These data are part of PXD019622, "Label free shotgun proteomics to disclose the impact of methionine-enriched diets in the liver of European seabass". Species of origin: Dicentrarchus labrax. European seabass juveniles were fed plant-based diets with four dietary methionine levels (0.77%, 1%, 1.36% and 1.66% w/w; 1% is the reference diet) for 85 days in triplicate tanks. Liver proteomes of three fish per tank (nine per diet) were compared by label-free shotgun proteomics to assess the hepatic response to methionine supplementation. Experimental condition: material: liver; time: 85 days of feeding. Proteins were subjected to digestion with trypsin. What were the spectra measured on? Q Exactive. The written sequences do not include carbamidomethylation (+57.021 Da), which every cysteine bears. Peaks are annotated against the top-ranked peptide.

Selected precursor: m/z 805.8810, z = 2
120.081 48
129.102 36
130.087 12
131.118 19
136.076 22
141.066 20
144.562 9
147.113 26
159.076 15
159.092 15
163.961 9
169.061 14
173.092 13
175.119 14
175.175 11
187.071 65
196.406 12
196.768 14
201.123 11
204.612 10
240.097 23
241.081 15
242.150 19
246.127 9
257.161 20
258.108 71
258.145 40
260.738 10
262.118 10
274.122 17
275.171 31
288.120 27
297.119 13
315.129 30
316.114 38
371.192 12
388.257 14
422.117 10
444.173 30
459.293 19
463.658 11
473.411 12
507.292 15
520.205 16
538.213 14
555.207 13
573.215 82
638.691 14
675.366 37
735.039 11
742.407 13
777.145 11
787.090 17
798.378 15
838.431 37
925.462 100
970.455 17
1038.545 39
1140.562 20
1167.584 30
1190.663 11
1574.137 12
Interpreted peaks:
  925.46 y8
  573.22 b5
  258.11 internal-EQ
  187.07 b2
  258.15 y2-NH3
  1038.55 y9
  316.11 b3
  838.43 y7
  675.37 y6
  129.10 y1-H2O
  275.17 y2
  315.13 internal-GEQ
  444.17 b4
  1167.58 y10
  288.12 a3
  147.11 y1
  240.10 internal-EQ-H2O
  136.08 immonium Y
  257.16 y2-H2O
  459.29 y4
  242.15 internal-IQ
  159.08 a2
  388.26 y3
  169.06 b2-H2O
  297.12 internal-GEQ-H2O
  555.21 b5-H2O
  130.09 y1-NH3
  371.19 internal-QEI
  201.12 internal-IS
Leading candidate: [+42.0106]-SGEQEISYSEAIQK
Est. probability: 99%
Modifications: acetylation on the N-terminus
Elemental formula: C68H107N17O28
Share of listed intensity explained: 66%
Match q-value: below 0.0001
Protein: Sulfotransferase (SULT1C1, E6ZH55)
Taxon: Dicentrarchus labrax
Neutral mass: 1609.747 Da